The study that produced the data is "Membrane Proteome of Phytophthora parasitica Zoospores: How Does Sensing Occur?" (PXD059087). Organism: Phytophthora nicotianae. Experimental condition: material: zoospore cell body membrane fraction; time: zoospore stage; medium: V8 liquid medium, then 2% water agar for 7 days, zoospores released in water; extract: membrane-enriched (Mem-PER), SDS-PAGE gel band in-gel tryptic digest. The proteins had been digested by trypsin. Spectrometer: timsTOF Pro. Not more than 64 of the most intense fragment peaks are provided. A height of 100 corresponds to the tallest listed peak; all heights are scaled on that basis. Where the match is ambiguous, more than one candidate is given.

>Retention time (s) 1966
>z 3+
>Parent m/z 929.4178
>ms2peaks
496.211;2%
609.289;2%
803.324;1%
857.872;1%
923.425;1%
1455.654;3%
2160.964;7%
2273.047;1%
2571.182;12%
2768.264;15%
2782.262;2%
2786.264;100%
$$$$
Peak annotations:
- 1455.654: y13
- 857.872: y16 2+ +GSD
- 2160.964: y20
- 2571.182: y24
- 496.211: b5-NH3
- 609.289: b6-NH3
- 923.425: p-H2O 3+
- 2786.264: p
Likeliest peptide: QSPAEIFADLGSDPVN(+0.98)GM(+15.99)TQHDVQGR
Probability: 40%
Not ruled out: QSPAEIFADLGSDPVNGM(+15.99)TQHDVQ(+0.98)GR, 5%; QSPAEIFADLGSDPVNGM(+15.99)TQ(+0.98)HDVQGR, 5%
The peaks do not settle the modification site.
Observed mass: 2785.232 Da